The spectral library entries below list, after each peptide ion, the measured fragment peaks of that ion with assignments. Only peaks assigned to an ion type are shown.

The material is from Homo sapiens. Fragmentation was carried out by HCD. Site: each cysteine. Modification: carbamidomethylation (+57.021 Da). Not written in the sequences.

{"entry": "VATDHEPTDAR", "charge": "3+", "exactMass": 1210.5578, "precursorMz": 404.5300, "peaks": [[110.072, 154, "Imm-H"], [143.119, 263, "a2"], [171.114, 138, "b2"], [175.120, 89, "y1"], [229.131, 34, "y2-17"], [239.115, 35, "HE-28 internal"], [246.157, 1000, "y2"], [249.099, 58, "HE-18 internal"], [253.094, 66, "DH internal"], [267.110, 127, "HE internal"], [280.147, 61, "y5^2"], [336.132, 66, "TDH-18 internal"], [354.142, 149, "TDH internal"], [361.186, 48, "y3"], [382.137, 82, "DHE internal"], [413.198, 200, "y7^2"], [425.178, 97, "ATDH internal"], [462.235, 48, "y4"], [470.712, 61, "y8^2"], [483.186, 156, "TDHE internal"], [512.231, 69, "y9-18^2"], [521.236, 158, "y9^2"], [547.749, 127, "y10-18^2"], [556.754, 302, "y10^2"], [559.286, 883, "y5"], [670.318, 46, "y6-18"], [688.329, 243, "y6"], [825.392, 55, "y7"]]}
Chance of being right: 99%